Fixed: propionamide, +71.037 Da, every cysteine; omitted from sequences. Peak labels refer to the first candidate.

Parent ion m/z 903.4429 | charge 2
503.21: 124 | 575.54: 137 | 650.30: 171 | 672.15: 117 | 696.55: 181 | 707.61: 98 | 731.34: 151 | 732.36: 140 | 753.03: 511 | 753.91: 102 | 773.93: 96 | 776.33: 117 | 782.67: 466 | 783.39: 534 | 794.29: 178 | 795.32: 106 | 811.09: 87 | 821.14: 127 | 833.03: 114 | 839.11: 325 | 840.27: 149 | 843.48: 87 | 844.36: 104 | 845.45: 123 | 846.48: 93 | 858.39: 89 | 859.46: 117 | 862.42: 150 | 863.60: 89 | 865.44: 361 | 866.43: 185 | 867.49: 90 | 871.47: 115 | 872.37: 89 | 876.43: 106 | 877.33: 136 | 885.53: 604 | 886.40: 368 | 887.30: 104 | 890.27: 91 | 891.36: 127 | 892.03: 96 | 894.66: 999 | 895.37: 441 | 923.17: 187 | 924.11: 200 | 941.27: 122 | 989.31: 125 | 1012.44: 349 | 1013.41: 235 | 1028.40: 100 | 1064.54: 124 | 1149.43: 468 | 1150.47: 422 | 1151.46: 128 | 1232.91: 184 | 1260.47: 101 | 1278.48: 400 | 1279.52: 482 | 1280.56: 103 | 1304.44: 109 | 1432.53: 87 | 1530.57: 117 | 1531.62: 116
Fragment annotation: y5 at 503.21 | y6 at 650.30 | y12(2+) at 696.55 | y13(2+) at 753.03 | b7-18 at 776.33 | b7 at 794.29 | b7 M+1 at 795.32 | y15(2+) at 839.11 | y8 at 865.44 | y8 M+1 at 866.43 | precursor-18(2+) at 894.66 | precursor-17(2+) at 895.37 | b8 at 941.27 | y9 at 1012.44 | y9 M+1 at 1013.41 | b9 at 1028.40 | y10 at 1149.43 | y10 M+1 at 1150.47 | y11 at 1278.48 | b14 at 1530.57 | b14 M+1 at 1531.62
Sequences that fit:
* EGDLIEHFSQFGAVEK 0.99
Modifications: none
Calculated monoisotopic mass: 1804.8632 Da
Intensity explained: 47%
Backbone bonds with an ion: 11 of 15
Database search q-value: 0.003
Species: Mus musculus
Precursor neutral mass: 1804.871 Da
Order not fixed by the main ion series: G2-D3, G12-V14, E15-K16

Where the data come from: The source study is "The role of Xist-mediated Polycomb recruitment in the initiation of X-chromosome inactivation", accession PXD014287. Organism(s): Mus musculus. Sample conditions: strain: male embryonic stem cells, Xist-TetOP; material: differentiating embryonic stem cells; treatment: doxycycline (Xist induction); dose: 1.5 µg/ml; time: day 3 of differentiation; medium: LIF withdrawal differentiation medium (DMEM, 10% FBS); extract: Xist ChIRP pull-down, SDS-PAGE separated. Proteins were digested with trypsin. The spectra were recorded on LTQ Orbitrap Velos. Low-resolution MS/MS; allow 0.5 m/z on fragment masses.